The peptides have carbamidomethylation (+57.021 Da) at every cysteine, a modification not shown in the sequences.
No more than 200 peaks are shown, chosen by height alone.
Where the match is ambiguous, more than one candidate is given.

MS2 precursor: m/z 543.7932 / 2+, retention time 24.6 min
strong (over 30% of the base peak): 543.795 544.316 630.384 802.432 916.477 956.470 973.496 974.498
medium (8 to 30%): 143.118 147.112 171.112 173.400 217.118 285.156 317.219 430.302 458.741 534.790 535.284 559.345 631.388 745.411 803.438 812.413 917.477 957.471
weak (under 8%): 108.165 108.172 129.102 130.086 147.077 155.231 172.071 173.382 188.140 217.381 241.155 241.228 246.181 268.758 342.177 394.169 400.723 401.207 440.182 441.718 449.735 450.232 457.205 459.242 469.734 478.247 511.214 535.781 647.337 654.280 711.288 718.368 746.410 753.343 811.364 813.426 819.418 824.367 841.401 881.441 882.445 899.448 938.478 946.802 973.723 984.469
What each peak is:
147.112: y1 +K
246.181: y2 +V
317.219: y3 +A
430.302: y4 +L
559.345: y5 +E
630.384: y6 +A
745.411: y7 +D
802.432: y8 +G
916.477: y9 +N
458.741: y9++
973.496: y10 +G
171.112: b2 +LG
285.156: b3 +N
342.177: b4 +G
457.205: b5 +D
841.401: b9
129.102: y1-H2O
130.086: y1-NH3
899.448: y9-NH3
449.735: y9-H2O++
450.232: y9-NH3++
956.470: y10-NH3
478.247: y10-H2O++
440.182: b5-NH3
511.214: b6-NH3
753.343: b8-NH3
143.118: a2
534.790: precursor-H2O++
535.284: precursor-NH3++
543.795: precursor++
172.071: internal GN
459.242: y9++ M+1
535.781: precursor-NH3++ M+1
631.388: y6 M+1
746.410: y7 M+1
803.438: y8 M+1
917.477: y9 M+1
957.471: y10-NH3 M+1
974.498: y10 M+1
Peptide candidates:
#1 LGNGDAELAVK	firm, 99%
Chemical formula: C46H79N13O17
Calculated mass: 1085.5717 Da
Explained intensity: 76%
Bond coverage: 10 of 10
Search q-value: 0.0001
Precursor neutral mass: 1085.572 Da
Stretches of unproven order: none

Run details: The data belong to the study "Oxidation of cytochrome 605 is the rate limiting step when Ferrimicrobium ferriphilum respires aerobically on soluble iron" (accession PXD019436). The analysed material came from Ferrimicrobium acidiphilum DSM 19497. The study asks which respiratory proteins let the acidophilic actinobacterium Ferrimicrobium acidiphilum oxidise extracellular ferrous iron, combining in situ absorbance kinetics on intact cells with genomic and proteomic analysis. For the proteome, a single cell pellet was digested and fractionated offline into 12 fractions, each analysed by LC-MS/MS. Sample conditions: run type: fraction series; strain: DSM 19497; material: cells; fraction: basic reverse phase fraction 04. Digest: trypsin. Instrument = Orbitrap Fusion; fragmentation = HCD.